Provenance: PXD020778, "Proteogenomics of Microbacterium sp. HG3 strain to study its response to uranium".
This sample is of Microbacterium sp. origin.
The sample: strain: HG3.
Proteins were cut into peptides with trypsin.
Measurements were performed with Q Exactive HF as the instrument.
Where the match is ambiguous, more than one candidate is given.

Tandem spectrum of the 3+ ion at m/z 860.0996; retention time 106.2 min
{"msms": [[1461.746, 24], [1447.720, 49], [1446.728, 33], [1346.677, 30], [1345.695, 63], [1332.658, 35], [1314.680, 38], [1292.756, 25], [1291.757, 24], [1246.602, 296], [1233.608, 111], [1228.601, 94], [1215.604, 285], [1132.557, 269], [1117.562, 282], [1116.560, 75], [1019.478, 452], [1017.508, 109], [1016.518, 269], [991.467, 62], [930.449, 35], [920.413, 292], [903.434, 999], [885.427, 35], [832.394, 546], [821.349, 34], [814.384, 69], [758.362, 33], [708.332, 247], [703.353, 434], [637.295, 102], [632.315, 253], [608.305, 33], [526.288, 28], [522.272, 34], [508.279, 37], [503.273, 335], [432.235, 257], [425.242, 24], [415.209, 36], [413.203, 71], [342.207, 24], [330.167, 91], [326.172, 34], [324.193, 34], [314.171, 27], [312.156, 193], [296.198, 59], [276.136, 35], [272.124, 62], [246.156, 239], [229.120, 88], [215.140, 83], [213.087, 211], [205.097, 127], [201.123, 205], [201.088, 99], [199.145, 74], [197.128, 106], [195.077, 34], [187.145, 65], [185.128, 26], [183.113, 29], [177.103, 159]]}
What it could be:
  VVDAHDAPDVLTVETLAEAEAWAR - near certain, 99%
Theoretical neutral mass: 2577.2711 Da
Matched intensity: 87%
Bond coverage: 19 of 23
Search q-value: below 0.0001
Residues whose order the peaks leave open: A4-H5, P8-D9, A23-R24
Fragment annotation: int TV-H2O (183.113); int LA (185.128); int LT-CO (187.145); int LT-H2O (197.128); b2+ (199.145); int AE (201.088); int TV (201.123); int PD (213.087); int LT (215.140); int VE (229.120); y2+ (246.156); int AEA (272.124); int PDV (312.156); b3+ (314.171); int TVE (330.167); y3-NH3+ (415.209); int PDVL (425.242); y3+ (432.235); y4+ (503.273); b5+ (522.272); int PDVLT (526.288); b12-H2O++ (608.305); y5+ (632.315); b6+ (637.295); y6+ (703.353); b7+ (708.332); y7-H2O+ (814.384); y7+ (832.394); y8-H2O+ (885.427); y8+ (903.434); b9+ (920.413); y9+ (1016.518); b10+ (1019.478); y10+ (1117.562); b11+ (1132.557); b12-H2O+ (1215.604); y11-H2O+ (1228.601); b12+ (1233.608); y11+ (1246.602); b13-H2O+ (1314.680); y13+ (1446.728); y13+ M+1 (1447.720)